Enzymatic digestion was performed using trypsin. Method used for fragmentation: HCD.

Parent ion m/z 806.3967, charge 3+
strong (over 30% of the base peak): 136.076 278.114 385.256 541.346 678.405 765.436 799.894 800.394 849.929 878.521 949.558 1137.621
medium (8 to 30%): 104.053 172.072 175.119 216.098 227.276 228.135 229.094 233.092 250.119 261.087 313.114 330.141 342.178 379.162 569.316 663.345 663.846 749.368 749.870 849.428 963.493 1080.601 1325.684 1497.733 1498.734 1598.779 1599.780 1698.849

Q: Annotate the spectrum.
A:
175.119,y1
385.256,y3
541.346,y5
678.405,y6
765.436,y7
878.521,y8
949.558,y9
1080.601,y10
1137.621,y11
569.316,y11^2
1325.684,y13
663.345,y13^2
1497.733,y15
749.368,y15^2
1598.779,y16
799.894,y16^2
849.428,y17^2
278.114,b2
379.162,b3
261.087,b2-NH3
250.119,a2
800.394,p-H2O^3
172.072,int. NG
216.098,int. NT
228.135,int. GGI
229.094,int. NGG
330.141,int. NTN
342.178,int. NGGI
104.053,M immonium
136.076,Y immonium
663.846,y13^2 iso1
749.870,y15^2 iso1
849.929,y17^2 iso1
1498.734,y15 iso1
1599.780,y16 iso1

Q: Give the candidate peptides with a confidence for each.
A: YNTNGGIVTGDGMGMALSHGVPLR - 99%

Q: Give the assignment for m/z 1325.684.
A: m/z 1325.684 is identified as y13, representing the last 13 residues (GMGMALSHGVPLR), charge 1+.

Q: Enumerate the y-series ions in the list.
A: y1, y3, y5, y6, y7, y8, y9, y10, y11, y13, y15, y16 and y17.

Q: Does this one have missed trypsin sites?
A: Zero missed sites.

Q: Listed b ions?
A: b2 and b3.